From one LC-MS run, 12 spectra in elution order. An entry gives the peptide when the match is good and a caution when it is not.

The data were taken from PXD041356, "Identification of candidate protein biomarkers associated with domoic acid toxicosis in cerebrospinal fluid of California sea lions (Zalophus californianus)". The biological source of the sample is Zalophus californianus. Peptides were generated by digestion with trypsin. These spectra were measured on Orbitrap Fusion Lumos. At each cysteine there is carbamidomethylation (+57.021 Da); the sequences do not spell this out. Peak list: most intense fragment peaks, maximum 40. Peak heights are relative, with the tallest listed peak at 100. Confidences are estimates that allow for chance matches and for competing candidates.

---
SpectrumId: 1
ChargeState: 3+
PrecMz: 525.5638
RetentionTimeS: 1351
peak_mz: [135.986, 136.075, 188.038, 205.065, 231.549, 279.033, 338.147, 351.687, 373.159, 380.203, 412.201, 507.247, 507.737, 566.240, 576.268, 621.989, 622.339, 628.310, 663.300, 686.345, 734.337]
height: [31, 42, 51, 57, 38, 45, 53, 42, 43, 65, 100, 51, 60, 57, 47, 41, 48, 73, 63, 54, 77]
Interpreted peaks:
576.268,y5
663.300,y6 +S
734.337,y7 +A
338.147,b3 +HEA
566.240,b5 +PM
Possible identities:
- HEAPMQM(+15.99)ASSQDAR	0.55
- HEAPM(+15.99)QMASSQDAR	0.35

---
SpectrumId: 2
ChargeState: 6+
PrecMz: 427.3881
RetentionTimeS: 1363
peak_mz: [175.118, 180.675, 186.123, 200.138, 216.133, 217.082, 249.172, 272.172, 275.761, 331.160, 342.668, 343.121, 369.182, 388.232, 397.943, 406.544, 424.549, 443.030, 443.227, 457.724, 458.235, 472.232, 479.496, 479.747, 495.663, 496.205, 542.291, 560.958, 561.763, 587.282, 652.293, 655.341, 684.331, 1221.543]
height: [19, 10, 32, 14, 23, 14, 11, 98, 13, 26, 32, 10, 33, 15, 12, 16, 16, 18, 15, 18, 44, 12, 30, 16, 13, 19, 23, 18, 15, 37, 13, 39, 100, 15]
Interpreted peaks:
175.118,y1 +R
272.172,y2 +P
458.235,y4 +GE
587.282,y5 +E
684.331,y6 +P
342.668,y6(2+)
542.291,y10(2+)
655.341,y12(2+) +PE
560.958,y16(3+)
216.133,b2 +SK
331.160,b3 +D
561.763,b11(2+)
424.549,precursor-NH3(6+)
186.123,GK internal
200.138,AK internal
217.082,ES internal
Possible identities:
- SKDEGKPHGEGKPESLAKPEGEPR	0.90
Modified residues: none
Error: +4.9 ppm
Backbone bonds with an ion: 11 of 23
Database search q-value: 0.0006
Order not fixed by the main ion series: S1-K2, E4-H8, G9-G11, P13-E14, S15-K18, G21-E22

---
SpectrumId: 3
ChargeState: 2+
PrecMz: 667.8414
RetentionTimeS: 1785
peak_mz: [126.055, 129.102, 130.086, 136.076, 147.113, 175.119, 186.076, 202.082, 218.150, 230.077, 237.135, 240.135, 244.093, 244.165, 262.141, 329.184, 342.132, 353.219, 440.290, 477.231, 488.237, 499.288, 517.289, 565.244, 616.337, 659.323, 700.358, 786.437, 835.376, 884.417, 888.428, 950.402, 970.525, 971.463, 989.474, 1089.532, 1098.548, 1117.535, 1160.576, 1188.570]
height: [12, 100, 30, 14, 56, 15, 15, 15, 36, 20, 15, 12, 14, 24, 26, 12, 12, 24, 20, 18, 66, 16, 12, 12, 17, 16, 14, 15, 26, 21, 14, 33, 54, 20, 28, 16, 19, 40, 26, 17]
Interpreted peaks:
147.113,y1 +K
218.150,y2 +A
517.289,y9(2+)
888.428,b7
989.474,b8 +T
1117.535,b9 +Q
1188.570,b10 +A
129.102,y1-H2O
130.086,y1-NH3
329.184,y3-NH3
971.463,b8-H2O
1089.532,a9
1160.576,a10
659.323,precursor-NH3(2+)
Possible identities:
- WDRLESTTQAK	0.99
Modified residues: none
Error: +4.2 ppm
Backbone bonds with an ion: 5 of 10
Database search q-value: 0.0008
Order not fixed by the main ion series: W1-D2, R3-T7

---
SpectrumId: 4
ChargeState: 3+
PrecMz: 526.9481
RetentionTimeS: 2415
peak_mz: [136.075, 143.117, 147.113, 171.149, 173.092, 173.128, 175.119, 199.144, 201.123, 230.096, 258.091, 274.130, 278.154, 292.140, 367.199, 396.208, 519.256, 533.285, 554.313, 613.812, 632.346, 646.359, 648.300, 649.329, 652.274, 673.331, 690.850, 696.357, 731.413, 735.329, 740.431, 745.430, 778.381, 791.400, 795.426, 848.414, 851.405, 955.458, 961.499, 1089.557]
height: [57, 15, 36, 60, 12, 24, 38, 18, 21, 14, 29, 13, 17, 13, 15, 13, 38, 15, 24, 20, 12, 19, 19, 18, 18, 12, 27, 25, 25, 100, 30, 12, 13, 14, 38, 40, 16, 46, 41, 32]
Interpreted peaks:
175.119,y1 +R
519.256,y4 +TNE
648.300,y5 +E
735.329,y6 +S
848.414,y7 +L
961.499,y8 +L
1089.557,y9 +Q
613.812,y10(2+) +H
690.850,y12(2+) +GP
199.144,b2 +VV
171.149,a2
173.128,LS-CO internal
201.123,LS internal
292.140,GPH internal
Possible identities:
- VVGPHQLLSETNER	0.99
Modified residues: none
Error: +4.0 ppm
Backbone bonds with an ion: 9 of 13
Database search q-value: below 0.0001
Order not fixed by the main ion series: G3-P4, T11-E13

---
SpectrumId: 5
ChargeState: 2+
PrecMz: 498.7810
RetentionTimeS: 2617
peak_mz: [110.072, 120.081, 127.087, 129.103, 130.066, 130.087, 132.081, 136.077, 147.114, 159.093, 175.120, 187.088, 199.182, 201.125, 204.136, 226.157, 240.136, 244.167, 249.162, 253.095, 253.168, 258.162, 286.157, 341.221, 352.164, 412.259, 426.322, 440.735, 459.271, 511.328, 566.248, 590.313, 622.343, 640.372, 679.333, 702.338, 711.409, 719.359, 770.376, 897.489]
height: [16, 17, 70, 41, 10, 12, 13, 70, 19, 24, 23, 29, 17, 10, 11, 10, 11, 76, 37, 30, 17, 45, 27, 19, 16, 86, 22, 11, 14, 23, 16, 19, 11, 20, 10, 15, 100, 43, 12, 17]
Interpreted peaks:
147.114,y1 +K
244.167,y2 +P
412.259,y4 +PA
511.328,y5 +V
640.372,y6 +E
711.409,y7 +A
897.489,y8 +W
286.157,b2 +VW
129.103,y1-H2O
130.087,y1-NH3
226.157,y2-H2O
440.735,y8-NH3(2+)
258.162,a2
159.093,immonium W
Possible identities:
- VWAEVPAPK	0.99
Modified residues: none
Error: +3.4 ppm
Backbone bonds with an ion: 7 of 8
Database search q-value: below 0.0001
Order not fixed by the main ion series: P6-A7

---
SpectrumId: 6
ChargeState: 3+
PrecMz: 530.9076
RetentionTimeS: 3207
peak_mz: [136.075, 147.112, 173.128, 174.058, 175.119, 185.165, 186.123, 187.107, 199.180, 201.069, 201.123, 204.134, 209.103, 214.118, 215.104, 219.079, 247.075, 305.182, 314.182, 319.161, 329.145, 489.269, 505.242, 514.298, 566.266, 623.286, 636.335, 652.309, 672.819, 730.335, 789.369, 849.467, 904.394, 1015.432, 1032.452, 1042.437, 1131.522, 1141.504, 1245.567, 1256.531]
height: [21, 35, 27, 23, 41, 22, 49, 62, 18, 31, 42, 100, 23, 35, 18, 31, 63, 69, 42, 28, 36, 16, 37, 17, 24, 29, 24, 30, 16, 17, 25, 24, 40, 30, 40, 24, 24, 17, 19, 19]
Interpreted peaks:
147.112,y1 +K
204.134,y2 +G
319.161,y3 +D
505.242,y4 +W
652.309,y5 +F
789.369,y6 +H
904.394,y7 +D
1032.452,y8 +Q
1131.522,y9 +V
566.266,y9(2+)
1245.567,y10 +N
623.286,y10(2+)
672.819,y11(2+) +V
730.335,y12(2+) +D
247.075,b2 +MD
186.123,y2-H2O
187.107,y2-NH3
1015.432,y8-NH3
219.079,a2
214.118,VN internal
215.104,DV internal
329.145,DVN internal
Possible identities:
- MDVNVQDHFWDGK	0.99
Modified residues: none
Error: +4.8 ppm
Backbone bonds with an ion: 12 of 12
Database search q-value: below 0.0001
Order not fixed by the main ion series: none

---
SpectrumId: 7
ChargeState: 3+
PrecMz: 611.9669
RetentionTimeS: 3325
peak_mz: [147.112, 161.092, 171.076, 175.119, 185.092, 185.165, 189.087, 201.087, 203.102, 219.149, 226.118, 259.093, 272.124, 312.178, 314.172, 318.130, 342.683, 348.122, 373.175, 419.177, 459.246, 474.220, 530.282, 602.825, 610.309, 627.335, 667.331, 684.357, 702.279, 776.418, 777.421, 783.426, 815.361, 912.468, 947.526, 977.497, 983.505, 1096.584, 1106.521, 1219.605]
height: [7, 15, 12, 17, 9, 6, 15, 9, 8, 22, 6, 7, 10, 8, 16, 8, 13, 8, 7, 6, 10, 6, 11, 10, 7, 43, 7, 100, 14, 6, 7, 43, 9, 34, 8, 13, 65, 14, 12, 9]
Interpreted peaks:
175.119,y1 +R
312.178,y2 +H
459.246,y3 +F
530.282,y4 +A
627.335,y5 +P
314.172,y5(2+)
684.357,y6 +G
342.683,y6(2+)
783.426,y7 +V
912.468,y8 +E
983.505,y9 +A
1096.584,y10 +I
189.087,b2 +ST
610.309,y5-NH3
667.331,y6-NH3
171.076,b2-H2O
272.124,b3-H2O
373.175,b4-H2O
474.220,b5-H2O
161.092,a2
185.092,TT-H2O internal
201.087,AE internal
203.102,TT internal
226.118,GPA internal
318.130,TTD internal
348.122,TDM internal
419.177,TTTD internal
Possible identities:
- STTTTDMIAEVGPAFHR	0.99
Modified residues: none
Error: +3.4 ppm
Backbone bonds with an ion: 11 of 16
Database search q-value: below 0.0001
Order not fixed by the main ion series: S1-T2, T3-M7

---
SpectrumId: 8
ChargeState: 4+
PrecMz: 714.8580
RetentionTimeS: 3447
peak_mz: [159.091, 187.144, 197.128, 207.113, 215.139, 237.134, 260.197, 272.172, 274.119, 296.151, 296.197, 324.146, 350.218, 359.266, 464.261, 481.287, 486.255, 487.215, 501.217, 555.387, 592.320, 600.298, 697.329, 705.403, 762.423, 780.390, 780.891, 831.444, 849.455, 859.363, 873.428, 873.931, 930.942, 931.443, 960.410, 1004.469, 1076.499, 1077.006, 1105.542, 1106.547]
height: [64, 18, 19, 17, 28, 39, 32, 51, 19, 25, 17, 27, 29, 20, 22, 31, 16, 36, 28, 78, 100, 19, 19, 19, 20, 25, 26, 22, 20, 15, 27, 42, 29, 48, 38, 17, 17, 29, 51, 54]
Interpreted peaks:
260.197,y2 +LK
359.266,y3 +V
555.387,y5 +PV
780.390,y13(2+)
873.428,y14(2+) +W
930.942,y15(2+) +D
1004.469,y16(2+) +F
1076.499,y18(2+) +GS
237.134,b2 +VH
350.218,b3 +L
464.261,b4 +N
592.320,b5 +Q
705.403,b6 +L
762.423,b7 +G
849.455,b8 +S
831.444,b8-H2O
197.128,PV internal
296.197,PVV internal
159.091,immonium W
780.891,y13(2+) isotope
873.931,y14(2+) isotope
931.443,y15(2+) isotope
1077.006,y18(2+) isotope
Possible identities:
- VHLNQLGSFDWENCDDKKDPVVLK	0.99
Modified residues: only the fixed ones
Error: +4.1 ppm
Backbone bonds with an ion: 13 of 23
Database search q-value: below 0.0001
Order not fixed by the main ion series: V1-H2, E12-D19, P20-V21, L23-K24

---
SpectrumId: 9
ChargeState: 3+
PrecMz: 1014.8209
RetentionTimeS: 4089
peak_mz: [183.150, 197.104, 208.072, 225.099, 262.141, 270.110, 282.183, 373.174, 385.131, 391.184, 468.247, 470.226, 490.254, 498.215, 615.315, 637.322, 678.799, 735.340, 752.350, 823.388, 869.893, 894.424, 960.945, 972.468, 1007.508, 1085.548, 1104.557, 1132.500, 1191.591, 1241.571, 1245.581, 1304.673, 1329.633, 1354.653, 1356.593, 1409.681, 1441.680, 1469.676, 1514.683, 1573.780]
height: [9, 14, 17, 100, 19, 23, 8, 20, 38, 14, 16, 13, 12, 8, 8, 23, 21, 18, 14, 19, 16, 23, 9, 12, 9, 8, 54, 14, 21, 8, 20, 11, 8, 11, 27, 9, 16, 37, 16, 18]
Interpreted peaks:
262.141,y2 +DK
391.184,y3 +E
490.254,y4 +V
637.322,y5 +F
752.350,y6 +D
823.388,y7 +A
894.424,y8 +A
1007.508,y9 +L
1104.557,y10 +P
1191.591,y11 +S
1304.673,y12 +L
1573.780,y15 +PGD
1409.681,y25(2+)
225.099,b2 +SH
385.131,b3 +C
498.215,b4 +L
1356.593,b11
678.799,b11(2+)
1469.676,b12 +L
735.340,b12(2+)
869.893,b15(2+) +PGD
373.174,y3-H2O
960.945,b17-H2O(2+)
197.104,a2
1441.680,a12
270.110,PGD internal
282.183,PLA internal
468.247,PLAAD internal
470.226,PGDLS internal
615.315,PLAADF internal
Possible identities:
- SHCLTEVERDELPGDLSPLAADFVEDK	0.99
Modified residues: only the fixed ones
Error: +4.0 ppm
Backbone bonds with an ion: 16 of 26
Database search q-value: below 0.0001
Order not fixed by the main ion series: S1-H2, T5-E11, P13-D15, D26-K27

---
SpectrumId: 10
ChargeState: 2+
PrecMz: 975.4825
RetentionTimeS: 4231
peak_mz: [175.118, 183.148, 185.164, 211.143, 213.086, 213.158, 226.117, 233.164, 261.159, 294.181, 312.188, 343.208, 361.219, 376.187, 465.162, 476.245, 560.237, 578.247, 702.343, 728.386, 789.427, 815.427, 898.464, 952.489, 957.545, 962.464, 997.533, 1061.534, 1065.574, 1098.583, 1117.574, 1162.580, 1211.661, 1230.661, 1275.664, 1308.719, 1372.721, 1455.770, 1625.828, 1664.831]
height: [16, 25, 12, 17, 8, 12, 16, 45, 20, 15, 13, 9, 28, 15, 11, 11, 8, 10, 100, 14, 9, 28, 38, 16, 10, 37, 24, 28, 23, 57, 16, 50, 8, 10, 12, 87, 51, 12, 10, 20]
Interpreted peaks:
175.118,y1 +R
361.219,y3 +VS
476.245,y4 +D
702.343,y6 +PE
815.427,y7 +I
962.464,y8 +M(+15.99)
1061.534,y9 +V
1162.580,y10 +T
1275.664,y11 +I
1372.721,y12 +P
261.159,b2 +LF
376.187,b3 +D
578.247,b5 +SD
343.208,y3-H2O
898.464,y8-CH4SO
997.533,y9-CH4SO
1098.583,y10-CH4SO
1211.661,y11-CH4SO
1308.719,y12-CH4SO
560.237,b5-H2O
233.164,a2
183.148,PI-CO internal
211.143,PI internal
213.086,DP internal
465.162,FDSD internal
Possible identities:
- LFDSDPITVM(+15.99)IPEDVSR	0.99
Modified residues: oxidation on M10
Error: +2.7 ppm
Backbone bonds with an ion: 12 of 16
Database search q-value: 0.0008
Order not fixed by the main ion series: L1-F2, S4-D5, P12-E13, V15-S16

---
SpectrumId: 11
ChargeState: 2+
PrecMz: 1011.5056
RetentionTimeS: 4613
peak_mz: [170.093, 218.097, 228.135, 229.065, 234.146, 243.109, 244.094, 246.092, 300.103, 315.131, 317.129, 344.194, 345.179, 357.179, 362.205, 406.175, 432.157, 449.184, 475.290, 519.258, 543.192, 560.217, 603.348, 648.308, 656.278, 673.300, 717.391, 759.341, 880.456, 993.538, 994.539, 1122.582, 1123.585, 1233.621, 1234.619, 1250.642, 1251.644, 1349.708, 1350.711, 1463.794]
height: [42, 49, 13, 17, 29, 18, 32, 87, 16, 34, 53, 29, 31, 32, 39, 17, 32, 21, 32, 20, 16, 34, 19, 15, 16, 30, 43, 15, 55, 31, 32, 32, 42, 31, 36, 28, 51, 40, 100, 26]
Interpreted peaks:
234.146,y2 +SK
362.205,y3 +Q
475.290,y4 +I
603.348,y5 +Q
717.391,y6 +N
880.456,y7 +Y
993.538,y8 +I
1122.582,y9 +E
1250.642,y10 +Q
1349.708,y11 +V
246.092,b2 +NM
317.129,b3 +A
432.157,b4 +D
560.217,b5 +Q
673.300,b6 +I
344.194,y3-H2O
345.179,y3-NH3
1233.621,y10-NH3
229.065,b2-NH3
300.103,b3-NH3
543.192,b5-NH3
656.278,b6-NH3
218.097,a2
228.135,VQ internal
243.109,NQ internal
244.094,DQ internal
315.131,ADQ internal
357.179,DQI internal
406.175,YNQ internal
519.258,IYNQ internal
994.539,y8 isotope
1123.585,y9 isotope
1234.619,y10-NH3 isotope
Possible identities:
- NMADQIVQEIYNQIQSK	0.99
Modified residues: none
Error: +3.9 ppm
Backbone bonds with an ion: 14 of 16
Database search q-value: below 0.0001
Order not fixed by the main ion series: N1-M2, S16-K17

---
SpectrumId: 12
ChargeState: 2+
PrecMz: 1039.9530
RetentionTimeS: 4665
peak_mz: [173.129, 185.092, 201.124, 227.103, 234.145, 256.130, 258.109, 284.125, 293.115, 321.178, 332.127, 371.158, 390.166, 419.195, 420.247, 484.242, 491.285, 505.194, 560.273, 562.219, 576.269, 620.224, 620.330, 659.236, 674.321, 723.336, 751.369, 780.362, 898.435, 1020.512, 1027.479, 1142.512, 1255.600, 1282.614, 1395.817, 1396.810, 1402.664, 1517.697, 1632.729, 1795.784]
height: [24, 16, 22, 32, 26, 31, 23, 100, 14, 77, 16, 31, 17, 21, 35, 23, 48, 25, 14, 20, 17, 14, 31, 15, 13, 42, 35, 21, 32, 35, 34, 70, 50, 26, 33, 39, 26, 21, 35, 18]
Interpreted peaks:
234.145,y2 +SK
321.178,y3 +S
420.247,y4 +V
491.285,y5 +A
620.330,y6 +E
751.369,y7 +M
898.435,y8 +F
1027.479,y9 +E
1142.512,y10 +D
1255.600,y11 +L
1402.664,y12 +F
1517.697,y13 +D
1632.729,y14 +D
1795.784,y15 +Y
284.125,b3 +GPE
562.219,b5 +YD
659.236,b6-H2O
256.130,a3
227.103,PE internal
293.115,EY internal
332.127,MEA internal
390.166,PEY internal
505.194,PEYD internal
620.224,PEYDD internal
Possible identities:
- GPEYDDFLDEFMEAVSSK	0.99
Modified residues: none
Error: +4.2 ppm
Backbone bonds with an ion: 14 of 17
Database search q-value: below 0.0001
Order not fixed by the main ion series: G1-E3, S17-K18